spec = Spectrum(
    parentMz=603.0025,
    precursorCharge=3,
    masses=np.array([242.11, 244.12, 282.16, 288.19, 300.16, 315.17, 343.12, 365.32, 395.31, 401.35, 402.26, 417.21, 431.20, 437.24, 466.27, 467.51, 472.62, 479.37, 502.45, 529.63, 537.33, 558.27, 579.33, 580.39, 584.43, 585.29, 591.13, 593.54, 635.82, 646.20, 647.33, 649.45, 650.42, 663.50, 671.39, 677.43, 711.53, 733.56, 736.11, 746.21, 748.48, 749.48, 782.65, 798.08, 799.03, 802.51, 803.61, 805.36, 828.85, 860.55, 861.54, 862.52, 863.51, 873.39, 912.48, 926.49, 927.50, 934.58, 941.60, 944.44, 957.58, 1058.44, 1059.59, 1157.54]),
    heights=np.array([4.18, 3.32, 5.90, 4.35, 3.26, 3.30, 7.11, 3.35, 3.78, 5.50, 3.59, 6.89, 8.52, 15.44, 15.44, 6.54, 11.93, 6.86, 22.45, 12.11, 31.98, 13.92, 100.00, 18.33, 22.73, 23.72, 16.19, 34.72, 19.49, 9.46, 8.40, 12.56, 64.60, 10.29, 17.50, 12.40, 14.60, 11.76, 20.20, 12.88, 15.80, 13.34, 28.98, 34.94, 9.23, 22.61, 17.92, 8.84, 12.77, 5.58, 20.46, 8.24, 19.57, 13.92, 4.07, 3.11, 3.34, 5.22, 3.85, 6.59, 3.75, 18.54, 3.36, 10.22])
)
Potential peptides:
#1 ISVMGGEQAANVLATITK(+4) (secure, 99%)
Mods: a SILAC label on K18; Molecular formula: C77H131[2H]4N21O26S; Intensity explained: 47%; Cleavages seen: 10 of 17; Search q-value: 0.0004; From protein: Methylcrotonoyl-CoA carboxylase beta chain, mitochondrial (MCCC2, Q9HCC0); Residues: 470-487; Protein's organism: Homo sapiens; Measured neutral mass: 1805.986 Da; Order not fixed by the main ion series: I1-V3, G5-A9, I16-T17
Explained peaks:
b12^2+ 579.33
y6 650.42
y5 537.33
y8 863.51
b13^2+ 635.82
b11 1058.44
b14^2+ 671.39
b9^2+ 437.24
y4 466.27
y11-18^2+ 558.27
b9 873.39
y7 749.48
b17^2+ 828.85
b11^2+ 529.63
b10^2+ 472.62
b12 1157.54
b4 431.20
b10 944.44
b3-18 282.16
y9 934.58
b11 isotope 1059.59
y3 365.32
b3 300.16
b10-18 926.49

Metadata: Sample species: Homo sapiens. The sample: strain: 293T; material: cell lysate; extract: streptavidin affinity purification. Digestion enzyme: trypsin. Spectrometer: LTQ Orbitrap Velos. The fragment scans are low resolution (about ±0.5 m/z).